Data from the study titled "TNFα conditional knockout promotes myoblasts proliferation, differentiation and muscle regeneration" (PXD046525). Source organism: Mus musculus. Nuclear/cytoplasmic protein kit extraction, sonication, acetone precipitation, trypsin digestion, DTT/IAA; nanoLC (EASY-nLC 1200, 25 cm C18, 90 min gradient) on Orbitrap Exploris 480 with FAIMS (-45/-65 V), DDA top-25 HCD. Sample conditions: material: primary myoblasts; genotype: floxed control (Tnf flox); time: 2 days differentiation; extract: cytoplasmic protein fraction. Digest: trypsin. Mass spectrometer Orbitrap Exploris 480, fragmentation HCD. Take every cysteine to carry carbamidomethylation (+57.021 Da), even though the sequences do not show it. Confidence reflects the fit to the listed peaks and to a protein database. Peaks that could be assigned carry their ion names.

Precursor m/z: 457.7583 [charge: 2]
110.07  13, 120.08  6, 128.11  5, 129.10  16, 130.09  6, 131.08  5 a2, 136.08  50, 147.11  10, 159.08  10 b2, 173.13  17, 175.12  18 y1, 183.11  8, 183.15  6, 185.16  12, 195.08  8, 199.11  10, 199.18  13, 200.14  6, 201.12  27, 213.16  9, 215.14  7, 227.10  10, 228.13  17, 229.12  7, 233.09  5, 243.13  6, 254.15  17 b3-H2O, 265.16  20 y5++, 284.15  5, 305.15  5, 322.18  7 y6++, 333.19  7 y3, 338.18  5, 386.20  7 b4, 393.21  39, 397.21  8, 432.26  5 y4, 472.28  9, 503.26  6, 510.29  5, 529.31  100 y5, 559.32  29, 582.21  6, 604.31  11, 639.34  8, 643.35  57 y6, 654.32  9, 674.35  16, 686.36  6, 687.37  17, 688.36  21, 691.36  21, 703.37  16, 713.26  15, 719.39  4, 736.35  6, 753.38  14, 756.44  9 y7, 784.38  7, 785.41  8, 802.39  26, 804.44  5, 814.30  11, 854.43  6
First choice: ASINPVTGR
Certainty: confident
Elemental formula: C38H67N13O13 | Calculated mass: 913.4981 Da | Precursor error: +4.3 ppm | Matched intensity: 30% | Backbone bonds with an ion: 6 of 8 | Protein match: Chaperone Ric-8A (Ric8a, Q3TIR3) | Precursor neutral mass: 913.502 Da | Order not fixed by the main ion series: A1-S2, T7-G8
Further peaks fit a co-eluting peptide: YNELSYK, 2+, precursor 458.72. Ions: y1 147.11, y3 397.21, y4 510.29, y5 639.34, y6 753.38